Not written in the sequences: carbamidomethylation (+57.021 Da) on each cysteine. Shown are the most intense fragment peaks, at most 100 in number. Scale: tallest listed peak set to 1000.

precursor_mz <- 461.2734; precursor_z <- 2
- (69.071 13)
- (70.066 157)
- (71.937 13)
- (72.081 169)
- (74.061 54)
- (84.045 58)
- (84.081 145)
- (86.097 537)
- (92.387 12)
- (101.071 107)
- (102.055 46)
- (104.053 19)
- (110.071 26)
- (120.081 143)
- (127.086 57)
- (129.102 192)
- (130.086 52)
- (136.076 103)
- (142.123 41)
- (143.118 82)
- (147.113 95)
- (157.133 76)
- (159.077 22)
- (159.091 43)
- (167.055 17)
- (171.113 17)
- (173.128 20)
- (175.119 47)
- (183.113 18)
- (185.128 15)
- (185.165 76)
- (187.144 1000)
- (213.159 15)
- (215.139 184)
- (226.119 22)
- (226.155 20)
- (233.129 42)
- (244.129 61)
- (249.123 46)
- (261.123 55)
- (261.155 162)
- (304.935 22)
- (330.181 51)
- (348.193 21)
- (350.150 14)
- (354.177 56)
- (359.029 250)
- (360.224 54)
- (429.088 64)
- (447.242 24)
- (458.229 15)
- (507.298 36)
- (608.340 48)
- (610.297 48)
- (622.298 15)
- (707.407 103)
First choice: TLVTFVNK 0.99
Modified residues: none
Chemical formula: C43H72N10O12
Error: -0.9 ppm
Protein match: Calponin-homology (CH) domain-containing protein (DPMN_042204, A0A9D4HWR1)
Position in protein: 262-269
Protein's organism: Dreissena polymorpha
Residues whose order the peaks leave open: T1-L2
Peak annotations:
72.081  Imm-V
74.061  a1
84.081  Imm-K-17
86.097  Imm-L/I
120.081  Imm-F
129.102  y1-18
130.086  y1-17
147.113  y1
185.165  internal-LV-28
187.144  a2
213.159  internal-LV
215.139  b2
244.129  y2-17
249.123  internal-TF
261.155  y2
330.181  internal-VTF-18
348.193  internal-VTF
360.224  y3
507.298  y4
608.340  y5
707.407  y6

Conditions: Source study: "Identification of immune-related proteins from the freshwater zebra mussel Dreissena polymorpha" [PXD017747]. The sample was sourced from Dreissena polymorpha. The proteins were cleaved with trypsin. Acquired on Q Exactive HF.